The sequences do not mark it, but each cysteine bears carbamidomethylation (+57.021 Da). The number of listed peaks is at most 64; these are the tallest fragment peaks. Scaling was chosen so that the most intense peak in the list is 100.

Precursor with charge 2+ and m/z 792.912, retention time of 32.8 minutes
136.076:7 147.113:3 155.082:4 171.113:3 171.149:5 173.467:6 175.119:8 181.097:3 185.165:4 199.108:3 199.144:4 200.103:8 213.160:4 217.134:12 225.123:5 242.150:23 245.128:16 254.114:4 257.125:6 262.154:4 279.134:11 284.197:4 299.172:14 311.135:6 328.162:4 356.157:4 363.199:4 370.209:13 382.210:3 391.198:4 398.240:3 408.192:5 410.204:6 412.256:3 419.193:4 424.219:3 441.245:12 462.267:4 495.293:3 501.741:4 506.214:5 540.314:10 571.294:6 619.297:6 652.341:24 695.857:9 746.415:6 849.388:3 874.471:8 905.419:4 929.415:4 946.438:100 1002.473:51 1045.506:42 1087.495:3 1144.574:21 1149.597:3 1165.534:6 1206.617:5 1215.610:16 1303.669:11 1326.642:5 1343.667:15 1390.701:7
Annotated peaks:
* 175.12 = y1
* 506.21 = y4
* 619.30 = y5
* 849.39 = y7
* 946.44 = y8
* 1045.51 = y9
* 1144.57 = y10
* 1215.61 = y11
* 1343.67 = y12
* 242.15 = b2
* 370.21 = b3
* 441.25 = b4
* 540.31 = b5
* 929.42 = y8-NH3
* 1326.64 = y12-NH3
* 225.12 = b2-NH3
* 424.22 = b4-NH3
* 171.11 = int. AV
* 171.15 = int. VV-CO
* 181.10 = int. PT-H2O
* 199.11 = int. PT
* 199.14 = int. VV
* 200.10 = int. QA
* 257.13 = int. QQ
* 299.17 = int. QAV
* 328.16 = int. QQA
* 398.24 = int. QAVV
Proposed sequence: LQQAVVPTEIGCNR
Confidence: 99%
Could also be: none close
Monoisotopic mass: 1583.8090 Da
Bond coverage: 9 of 13
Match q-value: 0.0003

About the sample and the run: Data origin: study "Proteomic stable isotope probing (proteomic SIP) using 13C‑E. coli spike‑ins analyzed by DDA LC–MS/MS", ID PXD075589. Conditions of this sample: organism: mouse gut microbiome with Escherichia coli spike-in; material: feces peptides spiked with E. coli peptides; treatment: 13C-labeled E. coli peptide spike-in; dose: 2 atom% 13C. Enzyme used for proteolysis: trypsin. Spectra were acquired by HCD fragmentation; the instrument was Orbitrap Fusion.